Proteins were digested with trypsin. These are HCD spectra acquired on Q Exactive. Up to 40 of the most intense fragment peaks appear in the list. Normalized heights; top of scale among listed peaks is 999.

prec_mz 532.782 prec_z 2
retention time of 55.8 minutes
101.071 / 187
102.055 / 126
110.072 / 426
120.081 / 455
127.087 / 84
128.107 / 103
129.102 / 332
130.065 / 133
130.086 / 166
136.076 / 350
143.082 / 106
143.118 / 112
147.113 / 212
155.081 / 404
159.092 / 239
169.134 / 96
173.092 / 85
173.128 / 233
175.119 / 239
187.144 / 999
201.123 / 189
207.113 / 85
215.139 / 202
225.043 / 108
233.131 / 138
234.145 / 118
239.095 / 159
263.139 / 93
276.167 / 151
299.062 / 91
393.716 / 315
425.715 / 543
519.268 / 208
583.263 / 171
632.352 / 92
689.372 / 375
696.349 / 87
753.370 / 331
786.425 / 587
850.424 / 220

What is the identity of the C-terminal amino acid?
R = arginine.

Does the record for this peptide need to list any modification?
Yes. Mods: oxidation on M8.

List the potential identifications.
1. TLPGINFM[Oxidation]R, 99%

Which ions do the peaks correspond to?
120.081 [imm. F] | 175.119 [y1] | 187.144 [a2] | 215.139 [b2] | 393.716 [y7-CH4SO^2] | 425.715 [y7^2] | 519.268 [y4-CH4SO] | 583.263 [y4] | 632.352 [y5-CH4SO] | 689.372 [y6-CH4SO] | 696.349 [y5] | 753.370 [y6] | 786.425 [y7-CH4SO] | 850.424 [y7]

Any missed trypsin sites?
No.